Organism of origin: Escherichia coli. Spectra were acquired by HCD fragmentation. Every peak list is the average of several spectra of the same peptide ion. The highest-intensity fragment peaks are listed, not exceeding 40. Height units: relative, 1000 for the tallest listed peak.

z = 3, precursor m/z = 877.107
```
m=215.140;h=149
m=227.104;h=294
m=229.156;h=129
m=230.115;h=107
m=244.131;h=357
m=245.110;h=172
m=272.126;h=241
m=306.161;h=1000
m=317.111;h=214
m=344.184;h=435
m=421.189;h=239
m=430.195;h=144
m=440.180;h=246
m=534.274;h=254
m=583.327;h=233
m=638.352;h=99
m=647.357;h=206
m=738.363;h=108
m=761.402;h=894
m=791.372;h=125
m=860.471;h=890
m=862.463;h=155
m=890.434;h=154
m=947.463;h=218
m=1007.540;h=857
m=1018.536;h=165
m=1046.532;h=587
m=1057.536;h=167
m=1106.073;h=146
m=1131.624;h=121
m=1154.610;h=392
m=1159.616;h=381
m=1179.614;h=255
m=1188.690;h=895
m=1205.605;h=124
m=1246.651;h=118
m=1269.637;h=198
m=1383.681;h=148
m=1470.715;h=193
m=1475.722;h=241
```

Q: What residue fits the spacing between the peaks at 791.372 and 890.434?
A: The interval measures 99.062 and matches valine (V), residue mass 99.068.

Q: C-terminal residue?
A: Arginine (R)

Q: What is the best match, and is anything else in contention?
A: N(+0.98)GVFTDRVGVLSNDFFVNLLDMR (99%)

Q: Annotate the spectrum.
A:
| m/z | ion |
|---|---|
| 244.131 | a3 |
| 272.126 | b3 |
| 306.161 | y2 |
| 317.111 | internal SND |
| 421.189 | y3 |
| 430.195 | internal LSND |
| 534.274 | y4 |
| 647.357 | y5 |
| 738.363 | b14^2 |
| 761.402 | y6 |
| 791.372 | b7 |
| 860.471 | y7 |
| 890.434 | b8 |
| 947.463 | b9 |
| 1007.540 | y8 |
| 1018.536 | a10 |
| 1046.532 | b10 |
| 1106.073 | y19^2 |
| 1131.624 | a11 |
| 1154.610 | y9 |
| 1159.616 | b11 |
| 1179.614 | y20^2 |
| 1246.651 | b12 |
| 1269.637 | y10 |
| 1383.681 | y11 |
| 1470.715 | y12 |
| 1475.722 | b14 |

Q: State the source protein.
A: Catalase-peroxidase (katG, P13029), residues 628 to 650.

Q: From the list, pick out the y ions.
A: y2, y3, y4, y5, y6, y7, y8, y9, y10, y11, y12, y19 and y20.

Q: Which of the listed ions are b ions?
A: b3, b7, b8, b9, b10, b11, b12 and b14.